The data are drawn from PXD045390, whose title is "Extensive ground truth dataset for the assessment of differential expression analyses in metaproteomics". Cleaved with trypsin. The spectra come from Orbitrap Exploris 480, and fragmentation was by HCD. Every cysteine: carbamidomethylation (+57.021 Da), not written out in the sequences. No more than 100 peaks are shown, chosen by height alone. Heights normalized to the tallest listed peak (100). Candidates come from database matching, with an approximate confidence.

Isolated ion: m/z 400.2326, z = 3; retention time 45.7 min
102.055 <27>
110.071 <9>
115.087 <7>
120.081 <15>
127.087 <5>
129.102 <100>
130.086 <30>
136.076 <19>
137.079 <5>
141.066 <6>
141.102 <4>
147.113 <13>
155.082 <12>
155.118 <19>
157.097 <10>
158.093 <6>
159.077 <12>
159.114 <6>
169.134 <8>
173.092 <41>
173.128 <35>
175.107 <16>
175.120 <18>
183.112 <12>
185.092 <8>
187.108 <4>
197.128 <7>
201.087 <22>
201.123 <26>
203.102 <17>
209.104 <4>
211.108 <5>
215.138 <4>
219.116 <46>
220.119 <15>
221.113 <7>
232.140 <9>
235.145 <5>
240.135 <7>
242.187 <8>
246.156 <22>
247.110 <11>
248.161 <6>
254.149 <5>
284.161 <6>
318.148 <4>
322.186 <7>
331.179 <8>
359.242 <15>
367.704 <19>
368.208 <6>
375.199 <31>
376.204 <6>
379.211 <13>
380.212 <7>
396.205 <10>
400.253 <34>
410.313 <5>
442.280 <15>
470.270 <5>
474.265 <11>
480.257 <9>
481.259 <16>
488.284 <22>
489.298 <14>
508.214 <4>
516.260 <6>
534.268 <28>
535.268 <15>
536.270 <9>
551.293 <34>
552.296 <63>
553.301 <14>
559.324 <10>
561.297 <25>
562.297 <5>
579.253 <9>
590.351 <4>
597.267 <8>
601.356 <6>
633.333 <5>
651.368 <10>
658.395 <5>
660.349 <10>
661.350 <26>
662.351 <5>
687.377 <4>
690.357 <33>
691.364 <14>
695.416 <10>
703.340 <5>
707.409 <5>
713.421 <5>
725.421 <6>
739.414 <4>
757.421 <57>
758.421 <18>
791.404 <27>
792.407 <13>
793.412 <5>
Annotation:
* 175.12 = y1
* 246.16 = y2
* 375.20 = y3
* 474.27 = y4
* 561.30 = y5
* 757.42 = y7
* 379.21 = y7^2
* 201.09 = b2
* 725.42 = b7
* 158.09 = y1-17
* 739.41 = y7-18
* 707.41 = b7-18
* 173.09 = a2
* 284.16 = internal-PVS
* 102.06 = imm(E)
* 376.20 = y3 isotope
* 562.30 = y5 isotope
* 758.42 = y7 isotope
Best hit: AEIKPVSVEAR
How sure: 99%
Mass error: +3.5 ppm
Bond coverage: 7 of 10
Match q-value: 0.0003
Stretches of unproven order: A1-E2, I3-K4, P5-V6